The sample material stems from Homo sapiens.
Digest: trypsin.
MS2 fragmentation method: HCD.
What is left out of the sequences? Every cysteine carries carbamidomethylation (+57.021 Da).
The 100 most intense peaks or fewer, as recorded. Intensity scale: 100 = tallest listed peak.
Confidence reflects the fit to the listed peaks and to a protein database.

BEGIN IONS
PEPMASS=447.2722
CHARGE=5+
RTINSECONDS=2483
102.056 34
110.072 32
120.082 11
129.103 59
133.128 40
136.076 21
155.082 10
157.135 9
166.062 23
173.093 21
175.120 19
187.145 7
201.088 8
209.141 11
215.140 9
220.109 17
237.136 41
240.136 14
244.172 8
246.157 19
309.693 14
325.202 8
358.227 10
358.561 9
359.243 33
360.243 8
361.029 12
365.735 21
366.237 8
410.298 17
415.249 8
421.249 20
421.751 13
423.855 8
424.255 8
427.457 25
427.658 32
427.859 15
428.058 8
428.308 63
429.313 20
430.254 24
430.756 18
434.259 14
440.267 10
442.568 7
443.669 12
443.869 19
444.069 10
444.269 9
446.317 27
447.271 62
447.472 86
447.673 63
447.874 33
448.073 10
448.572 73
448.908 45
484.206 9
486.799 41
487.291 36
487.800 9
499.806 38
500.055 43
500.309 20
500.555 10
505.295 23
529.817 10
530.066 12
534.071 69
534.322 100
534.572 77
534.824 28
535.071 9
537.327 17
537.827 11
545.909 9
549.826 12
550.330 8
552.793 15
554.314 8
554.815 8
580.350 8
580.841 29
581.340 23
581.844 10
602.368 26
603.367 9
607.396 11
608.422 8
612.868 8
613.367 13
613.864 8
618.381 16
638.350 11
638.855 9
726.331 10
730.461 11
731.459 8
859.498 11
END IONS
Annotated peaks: 175.120 [y1] | 246.157 [y2] | 359.243 [y3] | 244.172 [y4(2+)] | 602.368 [y5] | 730.461 [y6] | 365.735 [y6(2+)] | 859.498 [y7] | 430.254 [y7(2+)] | 486.799 [y8(2+)] | 537.327 [y9(2+)] | 580.841 [y10(2+)] | 638.350 [y11(2+)] | 427.457 [y18(5+)] | 237.136 [b2] | 358.227 [b9(3+)] | 580.350 [b10(2+)] | 421.249 [y7-18(2+)] | 209.141 [a2] | 443.669 [prec-18(5+)] | 443.869 [prec-17(5+)] | 447.271 [prec(5+)] | 102.056 [imm E] | 110.072 [imm H] | 358.561 [b9(3+) iso1] | 360.243 [y3 iso1] | 366.237 [y6(2+) iso1] | 421.751 [y7-18(2+) iso1] | 427.658 [y18(5+) iso1] | 427.859 [y18(5+) iso2] | 428.058 [y18(5+) iso3] | 430.756 [y7(2+) iso1] | 444.069 [prec-17(5+) iso1] | 444.269 [prec-17(5+) iso2] | 447.472 [prec(5+) iso1] | 447.673 [prec(5+) iso2] | 447.874 [prec(5+) iso3] | 537.827 [y9(2+) iso1] | 581.340 [y10(2+) iso1] | 581.844 [y10(2+) iso2] | 603.367 [y5 iso1] | 638.855 [y11(2+) iso1] | 731.459 [y6 iso1]
Peptide call: VHLRPLKLDSTLEKDKLAR (99%)
Elemental formula: C99H174N30O28; Protein match: Mitochondrial inner membrane m-AAA protease component AFG3L2 (AFG3L2, Q9Y4W6); Protein's organism: Homo sapiens; Observed mass: 2231.325 Da; Residues the ladder does not order: L3-L8